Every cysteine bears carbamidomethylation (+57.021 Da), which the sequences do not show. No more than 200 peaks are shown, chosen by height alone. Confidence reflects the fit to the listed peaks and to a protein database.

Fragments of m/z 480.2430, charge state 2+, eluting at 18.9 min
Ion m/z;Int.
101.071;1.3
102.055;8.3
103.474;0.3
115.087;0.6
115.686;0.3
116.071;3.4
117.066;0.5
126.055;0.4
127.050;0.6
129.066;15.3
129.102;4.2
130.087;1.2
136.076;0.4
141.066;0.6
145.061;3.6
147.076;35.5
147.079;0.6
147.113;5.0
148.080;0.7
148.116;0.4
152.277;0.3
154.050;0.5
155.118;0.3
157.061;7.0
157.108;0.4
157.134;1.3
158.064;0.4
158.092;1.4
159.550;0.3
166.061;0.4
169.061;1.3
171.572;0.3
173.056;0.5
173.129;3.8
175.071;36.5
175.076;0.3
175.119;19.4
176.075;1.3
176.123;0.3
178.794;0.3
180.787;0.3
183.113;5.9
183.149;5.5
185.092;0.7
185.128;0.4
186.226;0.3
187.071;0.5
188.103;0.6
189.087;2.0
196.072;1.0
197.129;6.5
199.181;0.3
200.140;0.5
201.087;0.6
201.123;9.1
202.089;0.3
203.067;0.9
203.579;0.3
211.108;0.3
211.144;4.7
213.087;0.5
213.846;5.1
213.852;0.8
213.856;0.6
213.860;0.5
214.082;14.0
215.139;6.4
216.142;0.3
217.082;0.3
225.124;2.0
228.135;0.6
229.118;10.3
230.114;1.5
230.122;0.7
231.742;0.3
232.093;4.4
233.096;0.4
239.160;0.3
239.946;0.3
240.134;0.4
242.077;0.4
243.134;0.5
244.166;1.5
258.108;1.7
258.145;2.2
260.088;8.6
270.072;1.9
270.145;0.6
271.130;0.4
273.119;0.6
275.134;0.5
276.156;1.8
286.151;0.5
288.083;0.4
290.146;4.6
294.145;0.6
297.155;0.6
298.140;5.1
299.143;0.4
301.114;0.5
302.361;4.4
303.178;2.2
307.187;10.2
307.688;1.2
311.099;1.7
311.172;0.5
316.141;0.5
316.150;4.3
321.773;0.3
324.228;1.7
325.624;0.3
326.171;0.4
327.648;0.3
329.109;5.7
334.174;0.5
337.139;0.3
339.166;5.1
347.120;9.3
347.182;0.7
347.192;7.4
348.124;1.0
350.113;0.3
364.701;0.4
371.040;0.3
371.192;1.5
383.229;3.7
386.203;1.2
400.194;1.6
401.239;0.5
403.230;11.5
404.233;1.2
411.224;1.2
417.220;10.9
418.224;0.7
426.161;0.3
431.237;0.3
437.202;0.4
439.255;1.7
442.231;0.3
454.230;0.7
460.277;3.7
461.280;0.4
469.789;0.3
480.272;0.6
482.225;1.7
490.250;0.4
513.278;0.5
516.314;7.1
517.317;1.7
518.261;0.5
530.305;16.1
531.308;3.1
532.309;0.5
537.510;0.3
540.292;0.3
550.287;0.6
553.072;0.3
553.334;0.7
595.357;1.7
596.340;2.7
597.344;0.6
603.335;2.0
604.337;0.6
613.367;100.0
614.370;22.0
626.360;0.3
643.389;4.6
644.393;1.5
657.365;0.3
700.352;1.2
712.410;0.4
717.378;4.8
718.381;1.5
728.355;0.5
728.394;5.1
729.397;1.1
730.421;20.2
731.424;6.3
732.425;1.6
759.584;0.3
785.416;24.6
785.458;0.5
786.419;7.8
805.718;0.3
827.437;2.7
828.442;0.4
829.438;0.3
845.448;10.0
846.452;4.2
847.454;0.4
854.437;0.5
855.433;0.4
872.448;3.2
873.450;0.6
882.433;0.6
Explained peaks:
175.12  y1 +R
290.15  y2 +D
403.23  y3 +L
516.31  y4 +L
613.37  y5 +P
307.19  y5^2
728.39  y6 +D
364.70  y6^2
785.42  y7 +G
872.45  y8 +S
175.07  b2 +SS
232.09  b3 +G
347.12  b4 +D
157.11  y1-18
158.09  y1-17
273.12  y2-17
386.20  y3-17
595.36  y5-18
596.34  y5-17
854.44  y8-18
157.06  b2-18
214.08  b3-18
329.11  b4-18
426.16  b5-18
147.08  a2
117.07  int(SG-28)
127.05  int(SG-18)
145.06  int(SG)
173.06  int(GD)
183.15  int(PL-28)
185.09  int(DP-28)
201.12  int(LD-28)
211.14  int(PL)
213.09  int(DP)
229.12  int(LD)
242.08  int(SGD-18)
260.09  int(SGD)
324.23  int(PLL)
326.17  int(DPL)
439.26  int(DPLL)
148.08  a2 isotope
158.06  b2-18 isotope
176.08  b2 isotope
176.12  y1 isotope
230.12  int(LD) isotope
233.10  b3 isotope
307.69  y5^2 isotope
348.12  b4 isotope
404.23  y3 isotope
517.32  y4 isotope
597.34  y5-17 isotope
614.37  y5 isotope
729.40  y6 isotope
786.42  y7 isotope
855.43  y8-18 isotope
873.45  y8 isotope
Interpretation: SSGDPLLDR (99%)
Modifications: none; Elemental formula: C39H66N12O16; Calculated monoisotopic mass: 958.4720 Da; Precursor mass error: -0.5 ppm; Bonds covered: 8 of 8; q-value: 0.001; Precursor neutral mass: 958.471 Da

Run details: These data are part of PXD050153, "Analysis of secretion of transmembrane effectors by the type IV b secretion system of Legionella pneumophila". Organism of origin: Legionella pneumophila. Protein cleavage by trypsin. Mass spectrometer Q Exactive, fragmentation HCD.